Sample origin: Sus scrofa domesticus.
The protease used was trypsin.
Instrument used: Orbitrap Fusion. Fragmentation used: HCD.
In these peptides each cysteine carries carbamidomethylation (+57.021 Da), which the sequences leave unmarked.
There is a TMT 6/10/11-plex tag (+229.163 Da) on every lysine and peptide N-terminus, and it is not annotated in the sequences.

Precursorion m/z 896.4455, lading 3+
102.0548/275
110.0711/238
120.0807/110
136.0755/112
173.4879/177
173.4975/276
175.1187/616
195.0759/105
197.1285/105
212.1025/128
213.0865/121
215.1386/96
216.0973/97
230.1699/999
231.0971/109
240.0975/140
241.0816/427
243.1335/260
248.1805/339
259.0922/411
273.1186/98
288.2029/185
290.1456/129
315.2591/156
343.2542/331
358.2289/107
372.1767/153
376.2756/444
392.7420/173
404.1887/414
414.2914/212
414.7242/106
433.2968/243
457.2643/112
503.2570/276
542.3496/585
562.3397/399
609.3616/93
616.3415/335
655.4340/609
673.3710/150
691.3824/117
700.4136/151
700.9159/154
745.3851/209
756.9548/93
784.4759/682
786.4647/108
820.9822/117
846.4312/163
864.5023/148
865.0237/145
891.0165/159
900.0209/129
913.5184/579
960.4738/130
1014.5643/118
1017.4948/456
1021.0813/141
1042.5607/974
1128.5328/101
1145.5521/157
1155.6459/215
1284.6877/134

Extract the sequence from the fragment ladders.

In neutral form, the 3+ precursor at m/z 896.4455 has a mass of 2686.315 Da.

y ions in order from the C-terminus, measured from water plus a proton (19.018):
y1 175.1187: +156.1009 = R
y2 290.1456: +115.0269 = D
y3 404.1887: +114.0431 = N
y4 503.2570: +99.0683 = V
y5 616.3415: +113.0845 = L/I
y6 745.3851: +129.0436 = E
y7 846.4312: +101.0461 = T
y8 960.4738: +114.0426 = N
y9 1017.4948: +57.0210 = G
y10 1145.5521: +128.0573 = Q
MH+ exceeds the last y ion by 1541.77, corresponding to a gap that this step does not resolve

From a start of one proton (1.007), the b ions read from the N-terminal end:
b1 343.2542: +342.2469 = L/I with the terminal +229.16
b2 414.2914: +71.0372 = A
b3 542.3496: +128.0582 = Q
b4 655.4340: +113.0844 = L/I
b5 784.4759: +129.0419 = E
b6 913.5184: +129.0425 = E
b7 1042.5607: +129.0423 = E
b8 1155.6459: +113.0852 = L/I
b9 1284.6877: +129.0418 = E

Joining the ladders at b 1284.6877 and y 1145.5521: 258.09 = maybe E + E

The steps fix LAQLEEELE[258.09]QGNTELVNDR, where a mass stands for residues that they leave open. I and L are not distinguished.

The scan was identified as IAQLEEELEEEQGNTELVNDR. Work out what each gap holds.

258.09: EE, 258.085 by calculation
Its calculated mass is 2686.314 Da, and the precursor gives 2686.315.

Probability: 0.99
Fragment ions: 102.0548 imm. E, 175.1187 y1+, 213.0865 int TE-H2O, 215.1386 int LE-CO, 216.0973 int NT, 230.1699 whole tag, 231.0971 int TE, 241.0816 int EE-H2O, 243.1335 int LE, 259.0922 int EE, 273.1186 y2-NH3+, 290.1456 y2+, 315.2591 a1+, 343.2542 b1+, 372.1767 int LEE, 404.1887 y3+, 414.2914 b2+, 503.2570 y4+, 542.3496 b3+, 616.3415 y5+, 655.4340 b4+, 745.3851 y6+, 784.4759 b5+, 846.4312 y7+, 913.5184 b6+, 960.4738 y8+, 1014.5643 a7+, 1017.4948 y9+, 1042.5607 b7+, 1128.5328 y10-NH3+, 1145.5521 y10+, 1155.6459 b8+, 1284.6877 b9+